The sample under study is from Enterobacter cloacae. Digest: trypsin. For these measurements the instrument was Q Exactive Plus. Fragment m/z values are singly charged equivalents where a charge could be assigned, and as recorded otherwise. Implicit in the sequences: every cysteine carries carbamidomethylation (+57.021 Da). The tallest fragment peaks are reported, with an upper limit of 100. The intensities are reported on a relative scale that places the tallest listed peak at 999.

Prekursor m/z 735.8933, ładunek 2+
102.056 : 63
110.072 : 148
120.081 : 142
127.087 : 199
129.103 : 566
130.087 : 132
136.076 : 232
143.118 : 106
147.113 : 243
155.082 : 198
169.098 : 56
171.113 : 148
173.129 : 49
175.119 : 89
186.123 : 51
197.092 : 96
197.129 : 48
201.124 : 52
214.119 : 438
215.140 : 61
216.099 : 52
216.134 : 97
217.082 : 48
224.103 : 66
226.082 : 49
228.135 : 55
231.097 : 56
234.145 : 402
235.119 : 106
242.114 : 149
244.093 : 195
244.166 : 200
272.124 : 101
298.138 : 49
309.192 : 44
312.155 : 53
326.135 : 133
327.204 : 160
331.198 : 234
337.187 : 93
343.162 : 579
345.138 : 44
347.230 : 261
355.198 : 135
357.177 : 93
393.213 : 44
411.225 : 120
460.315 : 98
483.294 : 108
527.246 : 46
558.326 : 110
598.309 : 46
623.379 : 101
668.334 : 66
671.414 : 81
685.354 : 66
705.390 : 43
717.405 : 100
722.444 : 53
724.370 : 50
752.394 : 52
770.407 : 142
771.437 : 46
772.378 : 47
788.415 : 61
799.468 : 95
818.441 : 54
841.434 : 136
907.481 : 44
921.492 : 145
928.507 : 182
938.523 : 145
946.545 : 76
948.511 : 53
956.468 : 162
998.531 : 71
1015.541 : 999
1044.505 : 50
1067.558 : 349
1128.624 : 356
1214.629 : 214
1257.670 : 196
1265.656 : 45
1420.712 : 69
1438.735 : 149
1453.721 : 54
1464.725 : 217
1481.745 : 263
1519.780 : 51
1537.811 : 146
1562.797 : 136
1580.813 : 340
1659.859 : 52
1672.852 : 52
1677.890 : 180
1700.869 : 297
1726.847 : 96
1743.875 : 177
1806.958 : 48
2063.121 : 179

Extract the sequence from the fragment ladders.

Converting the precursor at m/z 735.8933 (2+) to neutral mass gives 1469.772 Da.

We read the y series from the C-terminus, starting from water plus a proton (19.018):
y1 147.113: +128.095 = K
y2 244.166: +97.053 = P
y3 331.198: +87.032 = S
y5 558.326: +227.128 = a mass that would fit A + R, or L/I + N, or Q + V
y6 671.414: +113.088 = L/I
y7 799.468: +128.054 = Q
y8 928.507: +129.039 = E
y9 1015.541: +87.034 = S
y10 1128.624: +113.083 = L/I
y11 1257.670: +129.046 = E
Remaining mass between the last y ion and MH+: 213.11 = a mass that would fit G + R, or N + V

b ladder as read from the N-terminus, with a proton (1.007) as the base:
b2 214.119: +213.112 = a mass that would fit G + R, or N + V
b3 343.162: +129.043 = E

What the steps support is [gap 213.112]ELSEQL[gap 227.128]SPK; they leave the rest open. Leu and Ile weigh the same, so both are written L.

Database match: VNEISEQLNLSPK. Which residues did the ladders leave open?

Gap 213.112 -> VN (213.111)
Gap 227.128 -> NL (227.127)
Calculated mass 1469.773 Da; observed 1469.772 Da.

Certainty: 0.99
Peak assignments: 102.056 = imm(E), 129.103 = y1-H2O, 130.087 = y1-NH3, 147.113 = y1, 186.123 = a2, 197.092 = b2-NH3, 214.119 = b2, 244.166 = y2, 326.135 = b3-NH3, 327.204 = y6-H2O^2, 331.198 = y3, 343.162 = b3, 345.138 = int. SEQ, 357.177 = int. NEI, 558.326 = y5, 671.414 = y6, 799.468 = y7, 928.507 = y8, 1015.541 = y9, 1128.624 = y10, 1257.670 = y11